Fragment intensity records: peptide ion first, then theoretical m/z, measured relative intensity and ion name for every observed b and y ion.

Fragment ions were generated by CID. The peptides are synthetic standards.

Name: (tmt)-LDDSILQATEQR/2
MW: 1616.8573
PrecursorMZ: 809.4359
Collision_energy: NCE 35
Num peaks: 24
303.18 17 y2
343.25 6 b1
366.69 3 y6^2+
432.22 3 y3
458.28 37 b2
479.77 4 y8^2+
523.29 47 y9^2+
533.27 7 y4
573.31 90 b3
604.30 9 y5
660.34 12 b4
732.36 17 y6
773.42 36 b5
845.45 11 y7
886.51 28 b6
958.53 7 y8
1014.57 24 b7
1045.56 100 y9
1085.60 15 b8
1160.59 38 y10
1186.65 3 b9
1275.62 17 y11
1315.69 22 b10
1443.75 17 b11

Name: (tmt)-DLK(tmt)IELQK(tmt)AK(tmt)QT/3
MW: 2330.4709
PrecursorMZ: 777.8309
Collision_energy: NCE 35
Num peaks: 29
248.12 6 y2
345.20 100 b1
408.27 3 b3^2+
458.28 16 b2
464.82 10 b4^2+
517.34 16 y5^2+
529.34 48 b5^2+
581.37 16 y6^2+
585.88 13 b6^2+
605.38 26 y3
637.91 42 y7^2+
649.91 19 b7^2+
676.42 39 y4
702.43 23 y8^2+
758.98 42 y9^2+
815.54 23 b3
828.54 55 b8^2+
864.06 35 b9^2+
928.62 16 b4
937.61 16 y10^2+
994.15 42 y11^2+
1033.68 23 y5
1042.68 23 b10^2+
1057.67 52 b5
1161.74 10 y6
1170.75 10 b6
1274.82 13 y7
1298.81 10 b7
1403.86 6 y8

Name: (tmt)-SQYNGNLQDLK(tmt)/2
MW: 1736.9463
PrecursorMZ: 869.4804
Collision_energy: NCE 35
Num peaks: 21
317.20 7 b1
376.28 23 y1
445.26 18 b2
489.36 91 y2
604.39 21 y3
608.32 11 b3
711.38 5 y10^2+
722.37 23 b4
732.45 18 y4
779.39 14 b5
845.53 23 y5
893.43 14 b6
959.57 4 y6
1006.52 14 b7
1016.59 18 y7
1130.64 20 y8
1134.57 14 b8
1249.60 100 b9
1293.70 12 y9
1362.69 16 b10
1421.76 5 y10